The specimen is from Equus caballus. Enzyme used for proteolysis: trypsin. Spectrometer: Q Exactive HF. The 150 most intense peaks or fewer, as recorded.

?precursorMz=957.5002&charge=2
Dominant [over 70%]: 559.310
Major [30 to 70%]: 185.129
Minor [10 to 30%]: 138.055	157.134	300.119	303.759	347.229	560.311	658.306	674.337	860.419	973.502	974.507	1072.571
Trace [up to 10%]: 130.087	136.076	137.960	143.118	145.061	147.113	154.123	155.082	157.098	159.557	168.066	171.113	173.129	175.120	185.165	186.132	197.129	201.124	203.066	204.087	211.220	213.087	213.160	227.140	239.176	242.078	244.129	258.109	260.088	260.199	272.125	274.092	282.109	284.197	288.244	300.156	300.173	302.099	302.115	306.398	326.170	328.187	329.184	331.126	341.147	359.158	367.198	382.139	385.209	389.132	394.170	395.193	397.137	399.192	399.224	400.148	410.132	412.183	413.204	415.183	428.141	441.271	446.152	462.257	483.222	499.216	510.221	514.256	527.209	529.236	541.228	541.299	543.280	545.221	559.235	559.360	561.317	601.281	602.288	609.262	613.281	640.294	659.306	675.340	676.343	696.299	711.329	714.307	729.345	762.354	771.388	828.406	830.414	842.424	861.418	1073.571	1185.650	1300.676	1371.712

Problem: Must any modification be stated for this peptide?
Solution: Negative.

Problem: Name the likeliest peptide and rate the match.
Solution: IAVGSDADLVIWDPDSIK
Conf.: secure, 99%

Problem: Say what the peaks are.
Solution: 130.09 = y1-NH3 | 143.12 = internal AV-CO | 145.06 = internal GS | 147.11 = y1 | 157.10 = internal VG | 157.13 = a2 | 171.11 = internal AV | 173.13 = internal SI-CO | 185.13 = b2 | 185.17 = internal LV-CO | 186.13 = b2 isotope | 201.12 = internal SI | 203.07 = internal SD | 213.09 = internal DP | 213.16 = internal LV | 242.08 = internal GSD-H2O | 244.13 = internal VGS | 260.09 = internal GSD | 260.20 = y2 | 282.11 = internal PDS-H2O | 284.20 = b3 | 300.12 = internal PDS | 300.16 = internal ADL | 300.17 = internal IW | 302.10 = internal DAD | 302.12 = internal WD | 328.19 = internal DLV | 331.13 = internal GSDA | 347.23 = y3 | 359.16 = internal VGSD | 389.13 = internal SDAD | 399.22 = internal ADLV | 413.20 = internal PDSI | 415.18 = internal DADL | 441.27 = internal DLVI | 462.26 = y4 | 541.30 = y5-H2O | 543.28 = b6 | 559.31 = y5 | 560.31 = y5 isotope | 561.32 = y5 2nd isotope | 674.34 = y6 | 675.34 = y6 isotope | 676.34 = y6 2nd isotope | 711.33 = b8-H2O | 729.35 = b8 | 842.42 = b9 | 860.42 = y7 | 861.42 = y7 isotope | 973.50 = y8 | 974.51 = y8 isotope | 1072.57 = y9 | 1073.57 = y9 isotope | 1185.65 = y10 | 1300.68 = y11 | 1371.71 = y12

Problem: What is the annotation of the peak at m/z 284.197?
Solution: At m/z 284.197 the ion is b3, which denotes the first 3 residues (IAV), charge 1+.

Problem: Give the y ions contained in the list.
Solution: y1, y2, y3, y4, y5, y6, y7, y8, y9, y10, y11 and y12.

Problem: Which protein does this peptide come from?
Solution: Dihydropyrimidinase-related protein 2 (DPYSL2, A0A9L0SPS8), residues 506 to 523.